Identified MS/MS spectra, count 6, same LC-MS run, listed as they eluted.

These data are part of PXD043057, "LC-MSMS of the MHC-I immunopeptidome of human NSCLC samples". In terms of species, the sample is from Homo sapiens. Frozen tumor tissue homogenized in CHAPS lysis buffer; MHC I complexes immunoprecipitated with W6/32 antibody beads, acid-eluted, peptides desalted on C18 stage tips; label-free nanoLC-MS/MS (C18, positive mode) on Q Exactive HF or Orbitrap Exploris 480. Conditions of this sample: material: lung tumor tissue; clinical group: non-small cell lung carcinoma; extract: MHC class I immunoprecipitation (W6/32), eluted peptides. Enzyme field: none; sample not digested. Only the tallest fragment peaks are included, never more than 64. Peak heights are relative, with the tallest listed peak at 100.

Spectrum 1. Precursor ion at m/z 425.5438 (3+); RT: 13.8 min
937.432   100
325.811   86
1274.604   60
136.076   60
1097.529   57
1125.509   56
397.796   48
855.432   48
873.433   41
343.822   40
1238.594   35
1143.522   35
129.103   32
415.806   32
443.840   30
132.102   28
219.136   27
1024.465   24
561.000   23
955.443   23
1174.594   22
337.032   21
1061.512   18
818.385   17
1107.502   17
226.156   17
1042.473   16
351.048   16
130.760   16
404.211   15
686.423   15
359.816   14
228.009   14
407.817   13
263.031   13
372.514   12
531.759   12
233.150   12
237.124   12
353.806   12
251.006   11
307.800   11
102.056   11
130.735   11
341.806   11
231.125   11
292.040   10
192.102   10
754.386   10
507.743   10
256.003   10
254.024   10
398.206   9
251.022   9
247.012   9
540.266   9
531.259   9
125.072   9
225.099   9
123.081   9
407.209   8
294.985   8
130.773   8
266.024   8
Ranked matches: {"REM[+15.9949]EQKHSTI": "90%"}
Calculated monoisotopic mass: 1273.6085 Da
Matched intensity: 25%
Protein's organism: Homo sapiens
Residues whose order the peaks leave open: R1-K6
Interpreted peaks: 937.432 is b7-H2O, 1125.509 is b9-H2O, 1143.522 is b9, 132.102 is y1, 1024.465 is b8-H2O, 955.443 is b7, 818.385 is b6, 1042.473 is b8, 404.211 is prec-CH4SO+++, 233.150 is y2, 102.056 is Imm-E, 754.386 is b6-CH4SO

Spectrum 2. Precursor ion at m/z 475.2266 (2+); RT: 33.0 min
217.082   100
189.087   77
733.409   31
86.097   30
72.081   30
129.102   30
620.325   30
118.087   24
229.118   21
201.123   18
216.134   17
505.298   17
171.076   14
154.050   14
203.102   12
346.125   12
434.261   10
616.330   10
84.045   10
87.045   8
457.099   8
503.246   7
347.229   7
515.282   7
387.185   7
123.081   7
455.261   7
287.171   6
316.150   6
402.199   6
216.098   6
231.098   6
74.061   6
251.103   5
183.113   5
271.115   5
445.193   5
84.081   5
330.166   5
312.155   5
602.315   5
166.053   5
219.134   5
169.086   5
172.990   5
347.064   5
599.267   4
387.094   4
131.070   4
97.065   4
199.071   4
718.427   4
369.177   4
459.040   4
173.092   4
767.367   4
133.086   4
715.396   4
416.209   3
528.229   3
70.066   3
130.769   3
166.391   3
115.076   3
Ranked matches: {"SEEVTASQV": "98%"}
Calculated monoisotopic mass: 948.4400 Da
Matched intensity: 47%
Protein's organism: Homo sapiens
Residues whose order the peaks leave open: S1-E2, T5-Q8
Interpreted peaks: 217.082 is b2, 189.087 is a2, 72.081 is Imm-V, 118.087 is y1, 229.118 is y2-NH3, 201.123 is internal VT, 346.125 is b3, 84.045 is Imm-E-H2O, 387.185 is y4-NH3, 316.150 is y3-NH3, 216.098 is internal SQ, 74.061 is Imm-T, 183.113 is internal VT-H2O, 445.193 is b4, 599.267 is b6-H2O, 199.071 is b2-H2O, 173.092 is internal TA, 528.229 is b5-H2O
Apparently also in the isolation window: SELDASKTV (2+), giving 219.134 is y2, 330.166 is b3, 347.229 is y3, 434.261 is y4, 505.298 is y5, 620.325 is y6, 733.409 is y7

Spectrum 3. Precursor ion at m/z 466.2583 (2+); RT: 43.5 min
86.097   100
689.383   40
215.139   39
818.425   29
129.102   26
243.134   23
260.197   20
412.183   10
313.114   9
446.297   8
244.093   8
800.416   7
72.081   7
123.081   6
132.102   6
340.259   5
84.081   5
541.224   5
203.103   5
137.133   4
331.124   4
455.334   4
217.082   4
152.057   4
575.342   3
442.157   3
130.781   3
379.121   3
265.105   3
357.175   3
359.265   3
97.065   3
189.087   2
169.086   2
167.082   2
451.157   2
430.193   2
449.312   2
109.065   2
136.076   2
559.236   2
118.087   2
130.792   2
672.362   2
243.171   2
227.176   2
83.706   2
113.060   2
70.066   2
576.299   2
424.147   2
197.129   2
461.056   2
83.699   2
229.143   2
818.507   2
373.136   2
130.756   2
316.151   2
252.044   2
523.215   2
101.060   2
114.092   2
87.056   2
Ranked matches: {"IENESVKI": "99%"}
Calculated monoisotopic mass: 930.5022 Da
Matched intensity: 72%
Protein's organism: Homo sapiens
Residues whose order the peaks leave open: none
Interpreted peaks: 86.097 is Imm-L/I, 689.383 is y6, 215.139 is a2, 818.425 is y7, 243.134 is b2, 260.197 is y2, 313.114 is internal NES-H2O, 446.297 is y4, 244.093 is internal EN, 800.416 is b7, 72.081 is Imm-V, 132.102 is y1, 84.081 is Imm-K-NH3, 331.124 is internal NES, 217.082 is internal ES, 575.342 is y5, 357.175 is b3, 359.265 is y3, 189.087 is internal ES-CO, 430.193 is internal NESV, 672.362 is y6-NH3, 243.171 is y2-NH3, 373.136 is internal ENE, 316.151 is internal ESV, 114.092 is y1-H2O, 87.056 is Imm-N

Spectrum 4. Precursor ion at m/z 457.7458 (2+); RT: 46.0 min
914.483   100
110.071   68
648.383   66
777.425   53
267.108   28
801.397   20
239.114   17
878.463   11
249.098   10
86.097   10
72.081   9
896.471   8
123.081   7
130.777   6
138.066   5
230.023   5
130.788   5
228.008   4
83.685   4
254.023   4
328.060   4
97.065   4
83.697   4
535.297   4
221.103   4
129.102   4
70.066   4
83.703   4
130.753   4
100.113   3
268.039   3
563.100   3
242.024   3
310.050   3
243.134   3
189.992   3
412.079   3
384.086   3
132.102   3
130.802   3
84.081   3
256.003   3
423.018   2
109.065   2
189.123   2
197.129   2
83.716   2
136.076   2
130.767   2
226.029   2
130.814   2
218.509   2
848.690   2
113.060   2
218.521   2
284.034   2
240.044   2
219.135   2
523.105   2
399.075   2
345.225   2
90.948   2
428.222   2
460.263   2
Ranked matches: {"HEGFVRGI": "99%"}
Calculated monoisotopic mass: 913.4770 Da
Matched intensity: 66%
Protein's organism: Homo sapiens
Residues whose order the peaks leave open: G3-V5
Interpreted peaks: 914.483 is prec, 110.071 is Imm-H, 648.383 is y6, 777.425 is y7, 267.108 is b2, 239.114 is a2, 249.098 is b2-H2O, 86.097 is Imm-L/I, 72.081 is Imm-V, 132.102 is y1, 189.123 is y2, 345.225 is y3, 460.263 is internal GFVR

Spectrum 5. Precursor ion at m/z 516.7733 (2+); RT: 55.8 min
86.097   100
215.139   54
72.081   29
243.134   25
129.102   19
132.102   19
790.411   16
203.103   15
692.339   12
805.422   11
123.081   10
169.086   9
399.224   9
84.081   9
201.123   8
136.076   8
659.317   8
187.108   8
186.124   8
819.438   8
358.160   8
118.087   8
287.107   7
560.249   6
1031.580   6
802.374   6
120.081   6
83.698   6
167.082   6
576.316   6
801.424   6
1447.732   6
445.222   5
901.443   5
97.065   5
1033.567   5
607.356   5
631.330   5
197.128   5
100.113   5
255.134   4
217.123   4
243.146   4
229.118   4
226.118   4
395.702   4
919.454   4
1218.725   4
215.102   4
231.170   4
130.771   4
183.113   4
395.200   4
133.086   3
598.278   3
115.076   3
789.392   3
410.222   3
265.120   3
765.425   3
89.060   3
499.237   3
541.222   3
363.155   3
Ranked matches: {"LEDVNKCVI": "99%"}
Calculated monoisotopic mass: 1031.5321 Da
Matched intensity: 52%
Residues whose order the peaks leave open: N5-C7
Interpreted peaks: 86.097 is Imm-L/I, 215.139 is a2, 72.081 is Imm-V, 243.134 is b2, 132.102 is y1, 790.411 is y7, 84.081 is Imm-K-NH3, 187.108 is internal DV-CO, 358.160 is b3, 802.374 is b7, 576.316 is y5, 445.222 is internal VNKC, 901.443 is b8, 243.146 is internal NK, 919.454 is y8, 215.102 is internal DV, 231.170 is y2

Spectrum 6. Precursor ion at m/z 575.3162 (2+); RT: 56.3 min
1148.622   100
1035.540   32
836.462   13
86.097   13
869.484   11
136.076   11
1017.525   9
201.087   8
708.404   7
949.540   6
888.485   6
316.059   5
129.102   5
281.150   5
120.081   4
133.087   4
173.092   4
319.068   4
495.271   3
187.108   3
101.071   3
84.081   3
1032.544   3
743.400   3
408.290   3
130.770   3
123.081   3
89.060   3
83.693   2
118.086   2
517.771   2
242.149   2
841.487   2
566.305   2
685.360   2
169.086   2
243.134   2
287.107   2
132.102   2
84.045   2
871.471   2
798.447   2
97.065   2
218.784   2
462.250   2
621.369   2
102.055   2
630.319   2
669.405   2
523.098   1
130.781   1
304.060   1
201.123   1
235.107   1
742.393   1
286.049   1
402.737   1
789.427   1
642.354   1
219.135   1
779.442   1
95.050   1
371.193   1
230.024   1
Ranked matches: {"AEIQSRLAYV": "99%"}
Calculated monoisotopic mass: 1148.6190 Da
Matched intensity: 29%
Protein's organism: Homo sapiens
Residues whose order the peaks leave open: A1-E2
Interpreted peaks: 836.462 is y7, 86.097 is Imm-L/I, 869.484 is b8, 136.076 is Imm-Y, 201.087 is b2, 708.404 is y6, 949.540 is y8, 281.150 is y2, 173.092 is a2, 101.071 is Imm-Q, 1032.544 is b9, 118.086 is y1, 841.487 is a8, 685.360 is b6, 84.045 is Imm-E-H2O, 798.447 is b7, 621.369 is y5, 102.055 is Imm-E, 371.193 is internal EIQ